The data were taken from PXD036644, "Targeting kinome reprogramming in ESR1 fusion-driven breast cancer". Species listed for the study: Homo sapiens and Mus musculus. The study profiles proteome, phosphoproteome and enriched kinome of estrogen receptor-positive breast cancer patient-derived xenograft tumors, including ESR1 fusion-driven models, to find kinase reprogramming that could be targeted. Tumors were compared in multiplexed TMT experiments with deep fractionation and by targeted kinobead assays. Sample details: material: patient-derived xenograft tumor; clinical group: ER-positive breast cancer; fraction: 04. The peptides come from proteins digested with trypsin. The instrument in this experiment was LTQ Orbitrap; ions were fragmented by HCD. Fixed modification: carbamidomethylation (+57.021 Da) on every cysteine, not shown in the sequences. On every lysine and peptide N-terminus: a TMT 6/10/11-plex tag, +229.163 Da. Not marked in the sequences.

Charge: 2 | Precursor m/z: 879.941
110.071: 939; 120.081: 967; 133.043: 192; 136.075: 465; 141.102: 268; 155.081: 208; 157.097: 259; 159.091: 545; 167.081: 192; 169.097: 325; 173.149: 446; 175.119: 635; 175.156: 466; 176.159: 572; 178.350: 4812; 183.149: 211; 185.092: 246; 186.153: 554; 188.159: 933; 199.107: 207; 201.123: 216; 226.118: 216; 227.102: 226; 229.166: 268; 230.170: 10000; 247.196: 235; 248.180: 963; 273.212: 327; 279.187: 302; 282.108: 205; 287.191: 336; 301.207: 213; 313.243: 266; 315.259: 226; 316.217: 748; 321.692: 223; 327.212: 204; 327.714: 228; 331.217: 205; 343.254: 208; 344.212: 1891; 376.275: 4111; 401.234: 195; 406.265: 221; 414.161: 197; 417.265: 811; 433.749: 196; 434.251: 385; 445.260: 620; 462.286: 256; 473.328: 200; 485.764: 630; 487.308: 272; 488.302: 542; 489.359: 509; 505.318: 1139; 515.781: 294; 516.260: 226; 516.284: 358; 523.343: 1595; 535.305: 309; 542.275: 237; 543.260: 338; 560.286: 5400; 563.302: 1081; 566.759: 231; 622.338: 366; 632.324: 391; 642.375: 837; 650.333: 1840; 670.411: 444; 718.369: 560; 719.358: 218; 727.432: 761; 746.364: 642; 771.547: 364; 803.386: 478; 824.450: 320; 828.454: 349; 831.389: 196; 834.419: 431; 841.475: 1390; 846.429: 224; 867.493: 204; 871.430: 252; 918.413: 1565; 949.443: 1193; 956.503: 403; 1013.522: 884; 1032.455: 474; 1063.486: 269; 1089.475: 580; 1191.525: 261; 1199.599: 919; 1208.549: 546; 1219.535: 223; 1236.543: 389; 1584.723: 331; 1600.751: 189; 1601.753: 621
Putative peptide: NTDWGDNGFFK
Est. probability: 99%
Modified residues: only the fixed ones
Molecular formula: C75[13C]8H117N17[15N]2O23
Monoisotopic mass: 1757.8779 Da
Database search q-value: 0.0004
Protein match: Cathepsin B (CTSB, P07858)
Protein positions: 301-311
Ion assignments:
120.081	immonium F
159.091	immonium W
230.170	tag ion
316.217	a1
344.212	b1
376.275	y1
417.265	a2
445.260	b2
523.343	y2
542.275	b3-H2O
543.260	b3-NH3
560.286	b3
670.411	y3
718.369	a4
727.432	y4
746.364	b4
803.386	b5
824.450	y5-NH3
841.475	y5
871.430	p-NH3^2
918.413	b6
956.503	y6
1013.522	y7
1032.455	b7
1089.475	b8
1199.599	y8
1208.549	a9
1236.543	b9